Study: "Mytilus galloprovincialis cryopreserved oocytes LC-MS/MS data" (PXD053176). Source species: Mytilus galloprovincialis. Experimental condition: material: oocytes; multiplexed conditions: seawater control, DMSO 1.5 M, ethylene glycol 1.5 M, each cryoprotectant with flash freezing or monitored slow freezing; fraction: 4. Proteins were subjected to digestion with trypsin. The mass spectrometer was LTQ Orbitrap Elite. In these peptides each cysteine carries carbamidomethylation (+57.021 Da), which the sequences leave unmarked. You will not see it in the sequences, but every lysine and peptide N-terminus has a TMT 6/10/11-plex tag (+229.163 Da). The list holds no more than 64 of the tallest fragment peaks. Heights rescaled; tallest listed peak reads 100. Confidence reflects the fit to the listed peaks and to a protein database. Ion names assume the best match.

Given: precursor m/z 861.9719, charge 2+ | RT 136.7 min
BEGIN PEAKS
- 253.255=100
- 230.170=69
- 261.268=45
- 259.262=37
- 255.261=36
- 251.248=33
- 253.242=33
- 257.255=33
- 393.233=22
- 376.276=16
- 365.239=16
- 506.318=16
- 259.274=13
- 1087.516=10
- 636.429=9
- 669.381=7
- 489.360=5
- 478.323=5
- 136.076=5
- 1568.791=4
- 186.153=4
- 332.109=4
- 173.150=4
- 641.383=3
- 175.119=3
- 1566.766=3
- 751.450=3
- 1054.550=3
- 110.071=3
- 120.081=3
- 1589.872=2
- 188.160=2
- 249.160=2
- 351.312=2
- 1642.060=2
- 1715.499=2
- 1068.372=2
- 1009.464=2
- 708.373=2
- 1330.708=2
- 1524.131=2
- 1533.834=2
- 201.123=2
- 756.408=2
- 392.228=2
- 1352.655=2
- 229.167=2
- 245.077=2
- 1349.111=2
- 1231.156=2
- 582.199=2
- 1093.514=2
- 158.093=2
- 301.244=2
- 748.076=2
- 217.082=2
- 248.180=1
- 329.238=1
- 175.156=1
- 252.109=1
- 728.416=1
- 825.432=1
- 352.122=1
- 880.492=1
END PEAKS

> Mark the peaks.
  376.28 y_1 +K
  489.36 y_2 +I
  636.43 y_3 +F
  751.45 y_4 +D
  880.49 y_5 +E
  1330.71 y_9
  393.23 b_1 +Y
  506.32 b_2 +L
  669.38 b_3 +Y
  756.41 b_4 +S
  1087.52 b_7 +SED
  825.43 b_5-H2O
  365.24 a_1
  478.32 a_2
  641.38 a_3
  728.42 a_4
  332.11 int. SED
  120.08 immonium F
  136.08 immonium Y
  230.17 intact tag

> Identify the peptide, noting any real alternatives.
  YLYSSEDFIK (0.99)

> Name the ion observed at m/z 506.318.
m/z 506.318 corresponds to b_2, i.e. the first 2 residues (YL), charge 1+.